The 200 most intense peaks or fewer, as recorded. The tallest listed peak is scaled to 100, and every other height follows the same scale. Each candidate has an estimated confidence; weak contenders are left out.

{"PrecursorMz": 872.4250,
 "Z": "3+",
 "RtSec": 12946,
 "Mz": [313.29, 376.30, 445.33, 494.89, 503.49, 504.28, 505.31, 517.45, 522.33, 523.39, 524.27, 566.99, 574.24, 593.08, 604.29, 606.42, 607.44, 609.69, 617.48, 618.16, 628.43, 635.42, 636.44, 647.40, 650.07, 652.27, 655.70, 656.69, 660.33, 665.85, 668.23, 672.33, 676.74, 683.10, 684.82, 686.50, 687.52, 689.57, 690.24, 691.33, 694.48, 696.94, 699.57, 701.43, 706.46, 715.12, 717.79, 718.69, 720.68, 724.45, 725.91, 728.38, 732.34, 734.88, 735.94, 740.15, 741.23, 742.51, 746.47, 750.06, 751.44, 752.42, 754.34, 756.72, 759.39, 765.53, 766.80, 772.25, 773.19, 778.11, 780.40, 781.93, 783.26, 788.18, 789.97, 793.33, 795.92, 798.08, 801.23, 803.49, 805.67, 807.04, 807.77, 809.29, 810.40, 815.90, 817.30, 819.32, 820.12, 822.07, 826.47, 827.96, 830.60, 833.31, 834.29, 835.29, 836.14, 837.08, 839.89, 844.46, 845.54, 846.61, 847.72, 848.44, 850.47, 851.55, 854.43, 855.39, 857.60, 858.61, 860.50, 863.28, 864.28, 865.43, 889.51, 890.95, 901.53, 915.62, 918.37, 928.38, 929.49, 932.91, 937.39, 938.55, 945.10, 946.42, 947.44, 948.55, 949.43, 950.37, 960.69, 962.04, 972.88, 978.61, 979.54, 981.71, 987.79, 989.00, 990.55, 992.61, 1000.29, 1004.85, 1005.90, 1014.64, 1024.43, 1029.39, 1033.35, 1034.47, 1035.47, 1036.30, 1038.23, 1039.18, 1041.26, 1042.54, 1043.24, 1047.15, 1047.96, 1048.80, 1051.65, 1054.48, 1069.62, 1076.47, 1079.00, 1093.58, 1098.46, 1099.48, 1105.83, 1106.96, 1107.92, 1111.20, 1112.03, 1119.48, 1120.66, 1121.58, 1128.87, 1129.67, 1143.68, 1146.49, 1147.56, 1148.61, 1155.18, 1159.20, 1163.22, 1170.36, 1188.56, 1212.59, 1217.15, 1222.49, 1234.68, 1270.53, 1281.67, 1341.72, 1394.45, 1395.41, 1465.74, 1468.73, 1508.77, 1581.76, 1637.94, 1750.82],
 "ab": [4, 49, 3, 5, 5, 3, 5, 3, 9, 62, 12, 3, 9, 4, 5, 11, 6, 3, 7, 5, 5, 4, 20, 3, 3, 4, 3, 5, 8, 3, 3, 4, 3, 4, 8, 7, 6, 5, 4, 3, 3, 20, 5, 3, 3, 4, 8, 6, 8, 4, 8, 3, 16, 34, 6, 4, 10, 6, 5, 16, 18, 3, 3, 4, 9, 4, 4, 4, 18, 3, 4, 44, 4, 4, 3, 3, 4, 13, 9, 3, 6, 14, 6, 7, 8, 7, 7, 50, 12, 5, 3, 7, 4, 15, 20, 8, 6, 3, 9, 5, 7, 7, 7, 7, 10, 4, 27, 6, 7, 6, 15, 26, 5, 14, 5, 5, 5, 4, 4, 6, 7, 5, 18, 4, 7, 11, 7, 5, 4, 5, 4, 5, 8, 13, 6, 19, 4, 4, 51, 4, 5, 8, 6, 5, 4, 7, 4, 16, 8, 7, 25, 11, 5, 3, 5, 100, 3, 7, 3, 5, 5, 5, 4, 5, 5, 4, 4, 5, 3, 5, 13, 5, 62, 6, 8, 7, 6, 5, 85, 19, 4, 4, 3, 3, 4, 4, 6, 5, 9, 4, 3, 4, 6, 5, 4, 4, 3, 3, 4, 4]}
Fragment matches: 376.30 (y1 +K[TMT6plex]), 523.39 (y2 +F), 636.44 (y3 +L), 751.44 (y4 +D), 865.43 (y5 +N), 978.61 (y6 +L), 1468.73 (y10), 734.88 (y10(2+)), 1581.76 (y11 +I), 660.33 (b4), 1034.47 (b8), 1147.56 (b9 +I), 574.24 (b9(2+)), 1234.68 (b10 +S), 819.32 (b13(2+) +C[Carbamidomethyl]NE), 1750.82 (b14 +L), 990.55 (b16(2+) +ND), 1047.15 (b17(2+) +L), 1120.66 (b18(2+) +F), 854.43 (b7-NH3), 981.71 (b16-H2O(2+)), 1038.23 (b17-H2O(2+)), 524.27 (y2 13C), 752.42 (y4 13C), 855.39 (b7-NH3 13C), 979.54 (y6 13C), 1035.47 (b8 13C), 1148.61 (b9 13C)
Suggested sequence: [TMT6plex]-VDTDGN[Ammonia-loss]GYISC[Carbamidomethyl]NELNDLFK[TMT6plex] (prob. 70%)

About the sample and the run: Origin (species): Rattus norvegicus. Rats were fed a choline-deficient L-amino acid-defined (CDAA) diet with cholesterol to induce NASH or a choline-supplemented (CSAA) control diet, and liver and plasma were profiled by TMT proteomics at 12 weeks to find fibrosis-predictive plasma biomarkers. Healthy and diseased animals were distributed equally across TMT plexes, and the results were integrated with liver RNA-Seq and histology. Sample details: strain: Han Wistar (RjHan:WI); time: 12 weeks on diet; diet: CDAA and CSAA animals mixed in one TMT plex. Peptides were generated by digestion with trypsin. Instrument: Orbitrap Fusion Lumos; fragmentation: CID. The fragment scans are low resolution (about ±0.5 m/z).